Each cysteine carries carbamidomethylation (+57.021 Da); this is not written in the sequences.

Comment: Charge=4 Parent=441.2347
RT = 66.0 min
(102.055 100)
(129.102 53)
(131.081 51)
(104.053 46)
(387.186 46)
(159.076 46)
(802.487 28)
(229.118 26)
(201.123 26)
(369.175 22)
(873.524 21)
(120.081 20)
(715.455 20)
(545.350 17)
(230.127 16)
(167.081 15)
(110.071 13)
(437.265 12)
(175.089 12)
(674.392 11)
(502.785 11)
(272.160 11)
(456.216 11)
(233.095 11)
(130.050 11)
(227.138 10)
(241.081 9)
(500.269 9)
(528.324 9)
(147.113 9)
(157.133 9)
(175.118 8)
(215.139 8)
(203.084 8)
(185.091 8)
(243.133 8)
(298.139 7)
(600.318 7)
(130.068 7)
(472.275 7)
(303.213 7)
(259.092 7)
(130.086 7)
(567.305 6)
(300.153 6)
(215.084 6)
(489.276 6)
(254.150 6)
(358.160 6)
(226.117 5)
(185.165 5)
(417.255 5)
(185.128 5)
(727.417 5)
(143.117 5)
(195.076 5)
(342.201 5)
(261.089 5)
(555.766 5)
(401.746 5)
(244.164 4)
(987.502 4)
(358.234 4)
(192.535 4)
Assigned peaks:
ion	m/z
imm E	102.055
y1-H2O+	129.102
a2+	131.081
imm M	104.053
b4+	387.186
b2+	159.076
y7+	802.487
int ID	229.118
int ID-CO	201.123
b4-H2O+	369.175
y8+	873.524
y6+	715.455
y4+	545.350
y8++	437.265
int MA-CO	175.089
y9++	502.785
b3+	272.160
int EM-CO	233.095
int EE-H2O	241.081
b5+	500.269
y4-NH3+	528.324
y1+	147.113
int AI-CO	157.133
int LE-CO	215.139
int MA	203.084
int LE	243.133
a5+	472.275
y2+	303.213
int EE	259.092
y1-NH3+	130.086
y10++	567.305
int AID	300.153
b3-H2O+	254.150
int DLE	358.160
int AI	185.128
int IDL	342.201
int EM	261.089
y7++	401.746
a3+	244.164
y6++	358.234
Proposed sequence: SAIDLEEMASGLNKRK (99%)
Precursor mass error: +0.3 ppm; Intensity explained: 78%; Bonds covered: 12 of 15; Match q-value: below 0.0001; Source protein: Signal recognition particle subunit SRP54 (SRP54, P61011); Position in protein: 58-73; Protein's organism: Homo sapiens; Neutral mass: 1760.910 Da; Order not shown by the fragments: S1-A2, G11-L12, N13-K14

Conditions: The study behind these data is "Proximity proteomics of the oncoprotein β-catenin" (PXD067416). The sample was obtained from Homo sapiens. Experimental condition: strain: HEK293T; material: cells, streptavidin pull-down of biotinylated proteins; treatment: biotin; dose: 500 µM biotin; time: 3 h biotin labelling; medium: DMEM with 10% fetal bovine serum. Protease used: trypsin. Instrument: LTQ Orbitrap Velos (fragmentation by HCD).